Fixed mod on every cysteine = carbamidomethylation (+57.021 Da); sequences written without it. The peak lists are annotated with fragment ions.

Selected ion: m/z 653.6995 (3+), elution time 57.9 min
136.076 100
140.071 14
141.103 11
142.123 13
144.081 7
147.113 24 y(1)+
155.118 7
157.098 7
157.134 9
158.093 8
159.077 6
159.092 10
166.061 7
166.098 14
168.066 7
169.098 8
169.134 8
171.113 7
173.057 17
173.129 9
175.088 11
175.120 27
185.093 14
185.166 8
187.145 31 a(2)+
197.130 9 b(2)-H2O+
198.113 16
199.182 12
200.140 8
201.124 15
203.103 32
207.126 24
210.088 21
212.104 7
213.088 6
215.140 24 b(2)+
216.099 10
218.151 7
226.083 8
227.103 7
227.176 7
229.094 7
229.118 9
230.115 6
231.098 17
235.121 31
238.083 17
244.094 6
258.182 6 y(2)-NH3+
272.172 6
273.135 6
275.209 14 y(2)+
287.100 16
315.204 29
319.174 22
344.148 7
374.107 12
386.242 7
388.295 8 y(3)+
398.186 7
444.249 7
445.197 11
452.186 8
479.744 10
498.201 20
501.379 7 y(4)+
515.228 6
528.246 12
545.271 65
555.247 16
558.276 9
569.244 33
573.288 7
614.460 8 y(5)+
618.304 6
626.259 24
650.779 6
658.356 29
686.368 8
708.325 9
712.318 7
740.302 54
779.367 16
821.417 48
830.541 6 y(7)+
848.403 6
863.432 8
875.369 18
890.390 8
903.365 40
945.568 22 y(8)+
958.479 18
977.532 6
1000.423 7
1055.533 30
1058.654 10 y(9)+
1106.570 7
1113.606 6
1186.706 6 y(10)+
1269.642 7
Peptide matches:
- ITNNTTQQIDTDLLIKK [0.90]
Error: +4.2 ppm
Bonds covered: 10 of 16
Protein: Exported protein (KsCSTR_00780, Q1PV56)
Residues: 78-94
Organism: Kuenenia stuttgartiensis
Residues the ladder does not order: I1-T2, N3-Q7, T11-D12

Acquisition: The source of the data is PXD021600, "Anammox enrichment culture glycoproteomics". The study covers Candidatus Kuenenia stuttgartensis and Candidatus Brocadia sapporoensis. Experimental condition: material: enrichment culture biomass. The digest was prepared with trypsin. Data were collected with HCD fragmentation on Q Exactive.